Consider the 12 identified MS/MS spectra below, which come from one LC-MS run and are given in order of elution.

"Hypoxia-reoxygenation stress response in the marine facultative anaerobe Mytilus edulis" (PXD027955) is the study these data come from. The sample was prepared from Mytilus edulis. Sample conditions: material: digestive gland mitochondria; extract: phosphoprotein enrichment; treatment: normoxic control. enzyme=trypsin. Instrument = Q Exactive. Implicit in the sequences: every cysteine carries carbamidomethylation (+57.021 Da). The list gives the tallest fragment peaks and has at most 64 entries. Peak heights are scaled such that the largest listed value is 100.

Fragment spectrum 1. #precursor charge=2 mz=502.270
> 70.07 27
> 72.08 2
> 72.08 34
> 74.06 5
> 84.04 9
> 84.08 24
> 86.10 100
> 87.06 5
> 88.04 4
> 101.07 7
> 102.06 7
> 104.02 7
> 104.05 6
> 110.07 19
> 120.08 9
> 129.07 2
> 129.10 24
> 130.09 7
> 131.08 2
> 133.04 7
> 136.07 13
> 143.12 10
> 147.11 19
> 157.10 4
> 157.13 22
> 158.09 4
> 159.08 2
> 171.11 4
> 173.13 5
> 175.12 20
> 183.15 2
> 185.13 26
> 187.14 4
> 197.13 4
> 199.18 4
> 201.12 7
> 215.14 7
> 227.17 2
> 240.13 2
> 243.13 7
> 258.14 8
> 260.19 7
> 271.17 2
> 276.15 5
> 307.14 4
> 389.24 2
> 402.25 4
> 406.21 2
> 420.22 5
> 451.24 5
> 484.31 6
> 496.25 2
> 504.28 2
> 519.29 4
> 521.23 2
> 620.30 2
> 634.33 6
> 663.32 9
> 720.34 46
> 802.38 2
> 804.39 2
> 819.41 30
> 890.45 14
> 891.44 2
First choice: IAVGCTLNR
Estimated confidence: 0.99
Alternative assignments: none found
Peak assignments: y1+ (175.12), y3+ (402.25), y5+ (663.32), y6+ (720.34), y7+ (819.41), y8+ (890.45), b2+ (185.13), y1-NH3+ (158.09), y7-NH3+ (802.38), a2+ (157.13), internal VG-CO (129.10), internal AV-CO (143.12), internal VG (157.10), internal AV (171.11), internal TL-CO (187.14), internal TL-H2O (197.13), internal TL (215.14), immonium V (72.08), immonium T (74.06), immonium L/I (86.10), immonium N (87.06), immonium C(cam) (133.04)

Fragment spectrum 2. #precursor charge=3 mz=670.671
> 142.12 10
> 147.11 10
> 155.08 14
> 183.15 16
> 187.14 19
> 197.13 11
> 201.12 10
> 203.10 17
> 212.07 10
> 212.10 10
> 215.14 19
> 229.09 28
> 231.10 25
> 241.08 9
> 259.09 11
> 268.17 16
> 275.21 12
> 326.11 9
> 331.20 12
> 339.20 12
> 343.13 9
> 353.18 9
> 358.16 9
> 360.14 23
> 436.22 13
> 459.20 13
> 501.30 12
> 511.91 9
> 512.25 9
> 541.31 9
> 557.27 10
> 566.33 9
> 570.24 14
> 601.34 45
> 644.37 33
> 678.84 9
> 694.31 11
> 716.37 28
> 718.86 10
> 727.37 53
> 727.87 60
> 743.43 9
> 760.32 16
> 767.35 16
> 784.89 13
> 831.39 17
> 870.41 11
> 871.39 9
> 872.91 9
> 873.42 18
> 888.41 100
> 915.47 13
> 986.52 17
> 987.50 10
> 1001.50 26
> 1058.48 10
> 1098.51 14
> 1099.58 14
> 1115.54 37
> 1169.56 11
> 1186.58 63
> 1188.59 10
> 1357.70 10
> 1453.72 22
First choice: LTNNNPGIANLGDDNRPSK
Estimated confidence: 0.99
Alternative assignments: none found
Peak assignments: y1+ (147.11), y3+ (331.20), y5+ (601.34), y6+ (716.37), y7+ (831.39), y8+ (888.41), y9+ (1001.50), y10+ (1115.54), y11+ (1186.58), y13++ (678.84), y14++ (727.37), b2+ (215.14), b5+ (557.27), y8-H2O+ (870.41), y8-NH3+ (871.39), y10-NH3+ (1098.51), y11-NH3+ (1169.56), y14-NH3++ (718.86), b2-H2O+ (197.13), b7-NH3+ (694.31), a2+ (187.14), internal PG (155.08), internal NP (212.10), internal NN (229.09), internal PGI (268.17), internal PGIA (339.20), internal NNN (343.13), internal PGIANL (566.33), y14++ isotope (727.87)

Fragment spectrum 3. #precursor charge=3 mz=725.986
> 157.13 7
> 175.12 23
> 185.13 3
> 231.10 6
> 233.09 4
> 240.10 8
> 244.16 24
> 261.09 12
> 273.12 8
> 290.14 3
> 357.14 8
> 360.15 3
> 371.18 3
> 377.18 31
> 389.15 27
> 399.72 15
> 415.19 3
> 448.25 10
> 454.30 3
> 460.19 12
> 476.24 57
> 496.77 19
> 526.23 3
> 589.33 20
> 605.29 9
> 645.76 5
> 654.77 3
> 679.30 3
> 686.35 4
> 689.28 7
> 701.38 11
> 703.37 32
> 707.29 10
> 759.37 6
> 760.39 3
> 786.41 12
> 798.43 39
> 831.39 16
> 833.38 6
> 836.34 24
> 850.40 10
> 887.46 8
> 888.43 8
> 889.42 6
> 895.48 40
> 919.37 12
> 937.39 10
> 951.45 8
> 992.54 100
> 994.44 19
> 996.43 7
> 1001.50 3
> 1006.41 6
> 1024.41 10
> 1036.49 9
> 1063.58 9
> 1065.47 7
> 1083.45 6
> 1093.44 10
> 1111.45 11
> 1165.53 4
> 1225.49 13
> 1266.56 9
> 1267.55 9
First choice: EEREYETSSNTM[Oxidation]NIVSDR
Estimated confidence: 0.99
Alternative assignments: none found
Peak assignments: y1+ (175.12), y2+ (290.14), y3+ (377.18), y4+ (476.24), y5+ (589.33), y6+ (703.37), y7+ (850.40), y8+ (951.45), b3+ (415.19), b5+ (707.29), b6+ (836.34), b7+ (937.39), b8+ (1024.41), b9+ (1111.45), b10+ (1225.49), y2-NH3+ (273.12), y3-NH3+ (360.15), y6-NH3+ (686.35), y7-CH4SO+ (786.41), y7-NH3+ (833.38), y8-CH4SO+ (887.46), y9-CH4SO+ (1001.50), b4-H2O+ (526.23), b5-H2O+ (689.28), b7-H2O+ (919.37), b7-H2O++ (460.19), b8-H2O+ (1006.41), b9-H2O+ (1093.44), b11-H2O++ (654.77), a2+ (231.10), a5+ (679.30), a9+ (1083.45)

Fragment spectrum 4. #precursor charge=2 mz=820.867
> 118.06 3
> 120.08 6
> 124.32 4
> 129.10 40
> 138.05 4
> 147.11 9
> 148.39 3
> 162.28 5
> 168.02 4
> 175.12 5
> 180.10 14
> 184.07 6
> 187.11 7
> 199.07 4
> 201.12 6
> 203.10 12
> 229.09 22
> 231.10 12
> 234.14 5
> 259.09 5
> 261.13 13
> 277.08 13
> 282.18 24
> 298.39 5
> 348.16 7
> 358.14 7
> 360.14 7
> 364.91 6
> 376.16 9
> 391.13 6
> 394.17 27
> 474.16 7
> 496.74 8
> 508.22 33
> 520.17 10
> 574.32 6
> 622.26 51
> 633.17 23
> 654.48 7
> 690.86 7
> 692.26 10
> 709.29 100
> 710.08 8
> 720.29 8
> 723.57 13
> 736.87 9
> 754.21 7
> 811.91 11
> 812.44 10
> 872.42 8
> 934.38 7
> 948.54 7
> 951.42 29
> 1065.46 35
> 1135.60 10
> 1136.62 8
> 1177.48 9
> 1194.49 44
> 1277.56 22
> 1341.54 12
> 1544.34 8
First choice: VSIM[Oxidation]ENELSNNCSK
Estimated confidence: 0.99
Alternative assignments: none found
Peak assignments: y1+ (147.11), y2+ (234.14), y3+ (394.17), y4+ (508.22), y5+ (622.26), y6+ (709.29), y8+ (951.42), y9+ (1065.46), y10+ (1194.49), y11+ (1341.54), b2+ (187.11), y1-H2O+ (129.10), y3-H2O+ (376.16), y6-NH3+ (692.26), y8-NH3+ (934.38), y10-NH3+ (1177.48), b3-H2O+ (282.18), internal SI (201.12), internal NN (229.09), internal IM[Oxidation] (261.13), internal M[Oxidation]E (277.08), internal SIM[Oxidation] (348.16), internal M[Oxidation]EN (391.13), internal M[Oxidation]ENE (520.17)

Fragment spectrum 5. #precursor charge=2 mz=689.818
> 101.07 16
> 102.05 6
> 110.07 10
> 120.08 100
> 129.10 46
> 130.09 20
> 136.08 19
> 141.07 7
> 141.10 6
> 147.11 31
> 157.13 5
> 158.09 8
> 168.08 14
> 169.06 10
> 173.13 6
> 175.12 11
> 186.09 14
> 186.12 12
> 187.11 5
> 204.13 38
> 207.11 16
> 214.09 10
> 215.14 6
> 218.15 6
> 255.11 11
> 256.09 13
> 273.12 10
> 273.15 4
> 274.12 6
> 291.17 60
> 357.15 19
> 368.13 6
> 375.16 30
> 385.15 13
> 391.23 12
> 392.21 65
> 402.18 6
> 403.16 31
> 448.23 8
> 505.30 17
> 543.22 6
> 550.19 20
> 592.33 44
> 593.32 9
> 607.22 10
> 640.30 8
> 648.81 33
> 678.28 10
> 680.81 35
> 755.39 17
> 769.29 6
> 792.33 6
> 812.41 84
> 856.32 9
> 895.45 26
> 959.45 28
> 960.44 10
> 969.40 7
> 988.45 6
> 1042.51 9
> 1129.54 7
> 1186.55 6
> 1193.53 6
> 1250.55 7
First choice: QGSFM[Oxidation]GYSITSGK
Estimated confidence: 0.99
Alternative assignments: none found
Peak assignments: y1+ (147.11), y2+ (204.13), y3+ (291.17), y4+ (392.21), y5+ (505.30), y6+ (592.33), y7+ (755.39), y8+ (812.41), y9+ (959.45), b2+ (186.09), b3+ (273.12), y1-H2O+ (129.10), y1-NH3+ (130.09), y2-H2O+ (186.12), y2-NH3+ (187.11), y3-H2O+ (273.15), y9-CH4SO+ (895.45), b2-H2O+ (168.08), b2-NH3+ (169.06), b3-H2O+ (255.11), b3-NH3+ (256.09), b4-H2O+ (402.18), b4-NH3+ (403.16), b5-NH3+ (550.19), b6-NH3+ (607.22), b7-H2O+ (769.29), b8-H2O+ (856.32), b9-H2O+ (969.40), a1+ (101.07), a2+ (158.09), precursor-H2O++ (680.81), internal IT (215.14), internal M[Oxidation]GY (368.13), immonium F (120.08), immonium Y (136.08)

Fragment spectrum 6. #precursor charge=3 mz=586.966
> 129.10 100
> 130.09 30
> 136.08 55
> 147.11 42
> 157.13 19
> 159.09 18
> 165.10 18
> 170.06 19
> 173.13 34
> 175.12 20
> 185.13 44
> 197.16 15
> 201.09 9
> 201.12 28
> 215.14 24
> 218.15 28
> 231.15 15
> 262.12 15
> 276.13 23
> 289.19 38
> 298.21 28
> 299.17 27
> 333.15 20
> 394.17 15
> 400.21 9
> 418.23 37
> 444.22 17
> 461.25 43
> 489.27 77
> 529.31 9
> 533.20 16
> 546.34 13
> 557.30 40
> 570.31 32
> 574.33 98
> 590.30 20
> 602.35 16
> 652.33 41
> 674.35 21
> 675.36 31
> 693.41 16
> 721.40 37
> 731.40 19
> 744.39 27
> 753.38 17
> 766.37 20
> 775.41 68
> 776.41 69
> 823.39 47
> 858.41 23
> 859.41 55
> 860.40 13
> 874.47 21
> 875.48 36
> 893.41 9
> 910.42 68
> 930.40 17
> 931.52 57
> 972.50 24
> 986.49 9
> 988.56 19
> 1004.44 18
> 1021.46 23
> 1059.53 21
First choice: KFNALFQSGNYAEAAK
Estimated confidence: 0.99
Alternative assignments: none found
Peak assignments: y1+ (147.11), y2+ (218.15), y3+ (289.19), y4+ (418.23), y5+ (489.27), y6+ (652.33), y7+ (766.37), y8+ (823.39), y9+ (910.42), b4+ (461.25), b5+ (574.33), b6+ (721.40), y1-H2O+ (129.10), y1-NH3+ (130.09), y2-NH3+ (201.12), y4-H2O+ (400.21), y9-NH3+ (893.41), y10-NH3+ (1021.46), b4-NH3+ (444.22), b5-NH3+ (557.30), a6+ (693.41), internal AL-CO (157.13), internal AL (185.13), internal AE (201.09), internal FN (262.12), internal FQ (276.13), internal NAL (299.17), internal FNA (333.15), immonium Y (136.08)

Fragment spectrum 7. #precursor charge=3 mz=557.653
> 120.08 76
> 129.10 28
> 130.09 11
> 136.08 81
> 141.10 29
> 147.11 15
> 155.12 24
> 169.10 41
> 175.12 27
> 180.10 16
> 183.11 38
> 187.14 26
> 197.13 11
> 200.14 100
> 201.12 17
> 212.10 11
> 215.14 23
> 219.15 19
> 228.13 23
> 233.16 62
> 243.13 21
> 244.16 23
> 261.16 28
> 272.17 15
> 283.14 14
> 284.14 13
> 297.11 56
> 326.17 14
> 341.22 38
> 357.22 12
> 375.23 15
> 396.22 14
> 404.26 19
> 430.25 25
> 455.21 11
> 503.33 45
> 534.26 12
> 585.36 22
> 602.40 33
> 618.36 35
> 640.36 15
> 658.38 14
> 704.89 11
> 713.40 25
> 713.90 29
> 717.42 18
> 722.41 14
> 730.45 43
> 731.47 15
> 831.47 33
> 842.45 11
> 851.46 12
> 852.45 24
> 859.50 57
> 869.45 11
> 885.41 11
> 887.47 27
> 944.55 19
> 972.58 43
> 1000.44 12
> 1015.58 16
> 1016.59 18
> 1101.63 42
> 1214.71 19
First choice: NLQTLELEQVVTRK
Estimated confidence: 0.99
Alternative assignments: none found
Peak assignments: y1+ (147.11), y3+ (404.26), y4+ (503.33), y5+ (602.40), y6+ (730.45), y7+ (859.50), y7++ (430.25), y8+ (972.58), y9+ (1101.63), y10+ (1214.71), y11++ (658.38), y12++ (722.41), b2+ (228.13), y1-H2O+ (129.10), y1-NH3+ (130.09), y6-NH3++ (357.22), y12-H2O++ (713.40), y12-NH3++ (713.90), a2+ (200.14)

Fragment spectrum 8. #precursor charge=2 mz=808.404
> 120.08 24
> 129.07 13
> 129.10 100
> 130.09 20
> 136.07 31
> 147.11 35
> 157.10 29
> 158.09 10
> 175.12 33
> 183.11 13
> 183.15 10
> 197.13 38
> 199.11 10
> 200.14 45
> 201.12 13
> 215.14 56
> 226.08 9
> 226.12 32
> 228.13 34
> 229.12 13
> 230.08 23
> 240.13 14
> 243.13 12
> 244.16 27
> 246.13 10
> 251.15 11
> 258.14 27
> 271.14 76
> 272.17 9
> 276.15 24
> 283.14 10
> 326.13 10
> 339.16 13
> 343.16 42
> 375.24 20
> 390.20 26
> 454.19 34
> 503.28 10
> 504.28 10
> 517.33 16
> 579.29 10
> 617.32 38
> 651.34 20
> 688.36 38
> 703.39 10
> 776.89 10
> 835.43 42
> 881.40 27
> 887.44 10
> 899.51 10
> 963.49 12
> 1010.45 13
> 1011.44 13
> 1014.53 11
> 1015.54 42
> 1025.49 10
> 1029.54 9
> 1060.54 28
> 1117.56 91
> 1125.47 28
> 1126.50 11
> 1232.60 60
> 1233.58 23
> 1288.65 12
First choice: GVNLDGPQFANLNEK
Estimated confidence: 0.99
Alternative assignments: none found
Peak assignments: y1+ (147.11), y2+ (276.15), y3+ (390.20), y4+ (503.28), y5+ (617.32), y6+ (688.36), y7+ (835.43), y8+ (963.49), y9+ (1060.54), y10+ (1117.56), y11+ (1232.60), b2+ (157.10), b3+ (271.14), y1-NH3+ (130.09), y2-H2O+ (258.14), a2+ (129.10), internal NL-CO (200.14), internal LD-CO (201.12), internal PQ (226.12), internal NL (228.13), internal LD (229.12), internal GPQ (283.14), internal NLD (343.16), immonium F (120.08)

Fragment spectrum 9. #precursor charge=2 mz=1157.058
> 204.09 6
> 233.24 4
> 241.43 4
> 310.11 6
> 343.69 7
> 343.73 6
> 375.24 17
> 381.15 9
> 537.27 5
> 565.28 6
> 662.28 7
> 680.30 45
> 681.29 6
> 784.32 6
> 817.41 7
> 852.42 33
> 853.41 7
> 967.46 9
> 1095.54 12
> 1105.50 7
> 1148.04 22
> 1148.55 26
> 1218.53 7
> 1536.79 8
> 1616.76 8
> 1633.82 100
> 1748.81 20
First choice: EVAAGHDPAQELKDSGFADLSR
Estimated confidence: 0.90
Alternative assignments: none found
Peak assignments: y3+ (375.24), y8+ (852.42), y9+ (967.46), y10+ (1095.54), y14+ (1536.79), y15+ (1633.82), y15++ (817.41), y16+ (1748.81), b6+ (565.28), b7+ (680.30), b11+ (1105.50), y15-NH3+ (1616.76), b7-H2O+ (662.28), precursor-H2O++ (1148.04), precursor-NH3++ (1148.55), internal GHD (310.11)

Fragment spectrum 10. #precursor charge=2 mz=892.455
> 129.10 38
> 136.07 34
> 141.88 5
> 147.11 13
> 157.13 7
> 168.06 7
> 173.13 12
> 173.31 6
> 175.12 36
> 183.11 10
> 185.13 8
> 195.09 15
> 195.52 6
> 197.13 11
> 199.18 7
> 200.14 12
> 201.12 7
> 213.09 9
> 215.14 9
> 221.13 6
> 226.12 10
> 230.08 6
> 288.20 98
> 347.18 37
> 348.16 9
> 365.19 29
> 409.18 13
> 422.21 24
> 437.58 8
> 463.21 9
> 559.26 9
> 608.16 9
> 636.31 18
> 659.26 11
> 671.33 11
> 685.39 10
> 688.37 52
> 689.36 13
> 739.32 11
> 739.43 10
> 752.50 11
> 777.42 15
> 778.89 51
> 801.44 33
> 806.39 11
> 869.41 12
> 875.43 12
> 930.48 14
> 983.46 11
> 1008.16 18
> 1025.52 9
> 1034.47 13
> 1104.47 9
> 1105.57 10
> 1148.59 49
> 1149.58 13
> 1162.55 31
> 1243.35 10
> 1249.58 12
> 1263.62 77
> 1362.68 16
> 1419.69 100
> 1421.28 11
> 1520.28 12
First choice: NLHGVDAFEIPTSDLR
Estimated confidence: 0.99
Alternative assignments: none found
Peak assignments: y1+ (175.12), y2+ (288.20), y6+ (688.37), y7+ (801.44), y8+ (930.48), y10+ (1148.59), y11+ (1263.62), y12+ (1362.68), y13+ (1419.69), y14++ (778.89), b3+ (365.19), b4+ (422.21), b6+ (636.31), b9+ (983.46), y6-NH3+ (671.33), b3-H2O+ (347.18), b3-NH3+ (348.16), a2+ (200.14), internal HG (195.09), internal HGVD (409.18)

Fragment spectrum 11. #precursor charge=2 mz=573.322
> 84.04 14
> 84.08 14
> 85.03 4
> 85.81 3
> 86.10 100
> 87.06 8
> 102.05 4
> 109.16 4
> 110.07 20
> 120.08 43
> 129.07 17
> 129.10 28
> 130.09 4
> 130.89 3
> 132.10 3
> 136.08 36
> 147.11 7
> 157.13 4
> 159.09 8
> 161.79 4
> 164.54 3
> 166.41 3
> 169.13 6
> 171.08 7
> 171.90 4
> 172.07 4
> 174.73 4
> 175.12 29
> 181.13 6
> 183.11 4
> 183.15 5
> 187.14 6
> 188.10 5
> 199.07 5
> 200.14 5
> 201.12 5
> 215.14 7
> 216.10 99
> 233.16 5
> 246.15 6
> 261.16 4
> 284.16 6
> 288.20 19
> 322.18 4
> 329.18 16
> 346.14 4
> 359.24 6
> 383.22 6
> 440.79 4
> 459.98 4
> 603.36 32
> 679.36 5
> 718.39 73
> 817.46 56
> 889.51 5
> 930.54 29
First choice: TNIVDMLIAR
Estimated confidence: 0.99
Alternative assignments: none found
Peak assignments: y1+ (175.12), y2+ (246.15), y3+ (359.24), y5+ (603.36), y6+ (718.39), y7+ (817.46), y8+ (930.54), b2+ (216.10), b3+ (329.18), b2-NH3+ (199.07), a2+ (188.10), internal VDM (346.14), immonium L/I (86.10), immonium N (87.06)

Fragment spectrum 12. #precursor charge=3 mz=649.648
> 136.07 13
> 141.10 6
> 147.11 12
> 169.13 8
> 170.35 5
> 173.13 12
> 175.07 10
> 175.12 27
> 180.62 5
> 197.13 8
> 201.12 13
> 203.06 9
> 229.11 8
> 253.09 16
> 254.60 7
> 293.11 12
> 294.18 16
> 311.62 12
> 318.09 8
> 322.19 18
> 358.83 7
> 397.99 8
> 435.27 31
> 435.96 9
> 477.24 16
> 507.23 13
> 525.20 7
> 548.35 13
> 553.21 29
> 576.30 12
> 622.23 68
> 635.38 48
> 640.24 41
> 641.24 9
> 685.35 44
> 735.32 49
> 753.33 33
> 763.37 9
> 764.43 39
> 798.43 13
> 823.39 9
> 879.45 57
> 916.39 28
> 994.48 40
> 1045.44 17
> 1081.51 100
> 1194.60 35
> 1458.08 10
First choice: HDWNSLLSDDESLLFR
Estimated confidence: 0.99
Alternative assignments: none found
Peak assignments: y1+ (175.12), y2+ (322.19), y3+ (435.27), y4+ (548.35), y5+ (635.38), y6+ (764.43), y7+ (879.45), y8+ (994.48), y9+ (1081.51), y10+ (1194.60), b2+ (253.09), b4+ (553.21), b5+ (640.24), b6+ (753.33), b5-H2O+ (622.23), b5-H2O++ (311.62), b6-H2O+ (735.32), internal SL-CO (173.13), internal SD-CO (175.07), internal SL (201.12), internal SD (203.06), internal SDD (318.09)